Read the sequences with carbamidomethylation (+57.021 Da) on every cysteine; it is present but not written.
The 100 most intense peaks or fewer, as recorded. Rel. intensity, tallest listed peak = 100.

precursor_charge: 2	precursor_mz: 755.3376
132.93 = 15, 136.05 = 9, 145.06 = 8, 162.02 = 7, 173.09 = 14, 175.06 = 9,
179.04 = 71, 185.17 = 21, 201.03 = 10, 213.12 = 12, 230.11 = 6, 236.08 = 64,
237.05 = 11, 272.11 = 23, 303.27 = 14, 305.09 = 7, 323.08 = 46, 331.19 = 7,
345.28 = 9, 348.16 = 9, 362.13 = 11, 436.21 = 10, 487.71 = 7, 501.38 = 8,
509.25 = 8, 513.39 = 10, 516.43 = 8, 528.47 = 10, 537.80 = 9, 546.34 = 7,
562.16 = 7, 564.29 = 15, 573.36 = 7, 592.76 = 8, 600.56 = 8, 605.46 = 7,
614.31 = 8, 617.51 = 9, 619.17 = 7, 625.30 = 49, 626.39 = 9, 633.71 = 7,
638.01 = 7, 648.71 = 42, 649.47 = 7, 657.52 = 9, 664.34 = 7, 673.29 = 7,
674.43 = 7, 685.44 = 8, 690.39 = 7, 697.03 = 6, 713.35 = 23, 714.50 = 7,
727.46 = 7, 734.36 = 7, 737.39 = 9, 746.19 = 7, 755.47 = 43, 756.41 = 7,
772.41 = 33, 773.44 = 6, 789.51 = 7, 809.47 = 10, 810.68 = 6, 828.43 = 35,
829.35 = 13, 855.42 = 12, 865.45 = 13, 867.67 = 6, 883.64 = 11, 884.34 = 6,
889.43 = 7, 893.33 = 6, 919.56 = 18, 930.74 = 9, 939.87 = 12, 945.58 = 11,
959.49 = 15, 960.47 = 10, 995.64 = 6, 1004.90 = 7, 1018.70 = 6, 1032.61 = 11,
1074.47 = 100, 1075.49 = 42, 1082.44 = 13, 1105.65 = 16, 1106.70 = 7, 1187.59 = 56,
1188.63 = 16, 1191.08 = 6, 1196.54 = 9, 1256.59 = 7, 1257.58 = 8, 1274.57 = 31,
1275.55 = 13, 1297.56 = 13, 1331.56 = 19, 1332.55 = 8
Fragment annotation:
- y1-NH3+, 162.02
- y1+, 179.04
- y2+, 236.08
- y3-H2O+, 305.09
- y3+, 323.08
- y4+, 436.21
- b4+, 513.39
- b9++, 537.80
- b5+, 614.31
- y6-H2O+, 664.34
- b6+, 713.35
- b6+ M+1, 714.50
- b7+, 828.43
- b7+ M+1, 829.35
- b8+, 959.49
- b8+ M+1, 960.47
- b9+, 1074.47
- b9+ M+1, 1075.49
- b10+, 1187.59
- b10+ M+1, 1188.63
- b11-H2O+, 1256.59
- b11-NH3+, 1257.58
- b11+, 1274.57
- b11+ M+1, 1275.55
- b12+, 1331.56
- b12+ M+1, 1332.55
Leading candidate: NRIETVDMDISGC
Assignment confidence: 0.99
Theoretical neutral mass: 1508.6599 Da; Precursor mass error: +0.5 ppm; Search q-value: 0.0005; Protein: Leucine-rich repeat-containing protein 7 (LRRC7, Q96NW7); Position in protein: 240-252; Peptide ends: one end was not made by the enzyme

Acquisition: The sample is from Homo sapiens. The sample: strain: HEK293T; material: cells; treatment: biotin; extract: streptavidin pull-down of biotinylated proteins. Cleavage enzyme: trypsin. The instrument was Orbitrap Fusion, and the fragmentation method was HCD. Fragments were measured at unit resolution, so match them within 0.5 m/z.